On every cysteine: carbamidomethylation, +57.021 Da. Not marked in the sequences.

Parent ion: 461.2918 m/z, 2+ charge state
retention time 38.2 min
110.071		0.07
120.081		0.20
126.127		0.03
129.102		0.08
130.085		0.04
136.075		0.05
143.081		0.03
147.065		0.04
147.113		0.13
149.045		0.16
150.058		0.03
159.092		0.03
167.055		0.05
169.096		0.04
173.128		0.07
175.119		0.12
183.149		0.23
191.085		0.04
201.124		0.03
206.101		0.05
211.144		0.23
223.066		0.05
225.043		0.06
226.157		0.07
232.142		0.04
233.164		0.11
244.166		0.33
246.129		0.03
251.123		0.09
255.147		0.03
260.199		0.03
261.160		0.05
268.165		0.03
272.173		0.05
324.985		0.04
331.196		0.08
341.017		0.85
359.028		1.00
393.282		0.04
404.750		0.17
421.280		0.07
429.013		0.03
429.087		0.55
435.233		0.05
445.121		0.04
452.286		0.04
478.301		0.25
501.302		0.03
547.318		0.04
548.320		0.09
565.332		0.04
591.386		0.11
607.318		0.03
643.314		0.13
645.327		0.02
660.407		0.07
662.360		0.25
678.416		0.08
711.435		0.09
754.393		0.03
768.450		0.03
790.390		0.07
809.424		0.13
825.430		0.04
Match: LPPIKEPK (tentative, 60%)
Observed mass: 920.569 Da
Assignments: 244.166 is y2; 183.149 is a2; 211.144 is b2; 404.750 is y7 2+; 147.113 is y1; 711.435 is y6; 129.102 is y1-H2O; 678.416 is b6; 331.196 is b6-NH3 2+; 421.280 is b4; 660.407 is b6-H2O; 452.286 is precursor-H2O 2+; 130.085 is y1-NH3; 565.332 is internal-PPIKE; 501.302 is y4

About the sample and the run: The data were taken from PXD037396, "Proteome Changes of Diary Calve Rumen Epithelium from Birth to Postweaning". Sample: Bos taurus. Digest: trypsin. The instrument in this experiment was Q Exactive HF; ions were fragmented by HCD.